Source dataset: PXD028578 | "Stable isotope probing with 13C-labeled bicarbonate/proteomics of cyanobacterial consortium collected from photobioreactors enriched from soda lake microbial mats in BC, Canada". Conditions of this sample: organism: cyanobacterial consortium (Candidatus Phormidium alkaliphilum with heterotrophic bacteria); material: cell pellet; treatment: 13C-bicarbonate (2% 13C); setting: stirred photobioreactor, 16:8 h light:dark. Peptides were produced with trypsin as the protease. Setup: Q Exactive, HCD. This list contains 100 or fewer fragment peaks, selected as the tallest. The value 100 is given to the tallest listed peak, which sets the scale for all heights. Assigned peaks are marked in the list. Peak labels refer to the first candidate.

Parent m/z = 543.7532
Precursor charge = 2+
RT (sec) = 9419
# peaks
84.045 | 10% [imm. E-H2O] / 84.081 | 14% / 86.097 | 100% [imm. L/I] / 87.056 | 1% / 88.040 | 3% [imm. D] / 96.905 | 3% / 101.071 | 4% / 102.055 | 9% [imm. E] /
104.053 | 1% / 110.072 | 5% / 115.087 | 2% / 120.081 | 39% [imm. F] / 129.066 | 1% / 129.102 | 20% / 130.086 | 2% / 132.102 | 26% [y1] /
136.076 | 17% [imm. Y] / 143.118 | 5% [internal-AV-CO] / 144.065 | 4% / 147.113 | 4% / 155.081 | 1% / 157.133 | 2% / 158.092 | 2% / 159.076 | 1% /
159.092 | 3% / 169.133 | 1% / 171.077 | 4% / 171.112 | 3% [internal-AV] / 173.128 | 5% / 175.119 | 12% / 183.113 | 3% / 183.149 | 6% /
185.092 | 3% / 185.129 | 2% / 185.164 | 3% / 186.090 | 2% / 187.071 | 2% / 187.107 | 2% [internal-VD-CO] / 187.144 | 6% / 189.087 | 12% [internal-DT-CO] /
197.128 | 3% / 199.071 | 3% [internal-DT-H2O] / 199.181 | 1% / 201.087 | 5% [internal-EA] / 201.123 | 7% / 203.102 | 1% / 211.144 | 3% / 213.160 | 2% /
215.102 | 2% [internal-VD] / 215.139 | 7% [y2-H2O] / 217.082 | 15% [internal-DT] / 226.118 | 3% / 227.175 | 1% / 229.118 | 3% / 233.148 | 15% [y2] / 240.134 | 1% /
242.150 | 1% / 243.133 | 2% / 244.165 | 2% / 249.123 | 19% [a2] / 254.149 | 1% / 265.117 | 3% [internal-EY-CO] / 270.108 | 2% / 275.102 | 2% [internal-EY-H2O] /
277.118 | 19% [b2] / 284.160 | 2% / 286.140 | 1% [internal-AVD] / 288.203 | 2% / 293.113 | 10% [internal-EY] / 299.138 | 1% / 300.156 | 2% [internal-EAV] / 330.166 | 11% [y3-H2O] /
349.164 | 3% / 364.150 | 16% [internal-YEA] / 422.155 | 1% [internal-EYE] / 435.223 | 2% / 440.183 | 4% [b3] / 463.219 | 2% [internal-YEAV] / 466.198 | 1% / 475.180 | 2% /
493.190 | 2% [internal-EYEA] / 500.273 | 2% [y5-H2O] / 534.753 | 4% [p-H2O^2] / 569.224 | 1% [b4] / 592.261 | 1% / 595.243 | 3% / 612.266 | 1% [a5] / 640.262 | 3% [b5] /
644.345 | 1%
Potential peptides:
1) FEYEAVDTL, probability 0.99
PTMs: none
Monoisotopic mass: 1085.4917 Da
Error: +0.1 ppm
Share of listed intensity explained: 68%
Observed mass: 1085.492 Da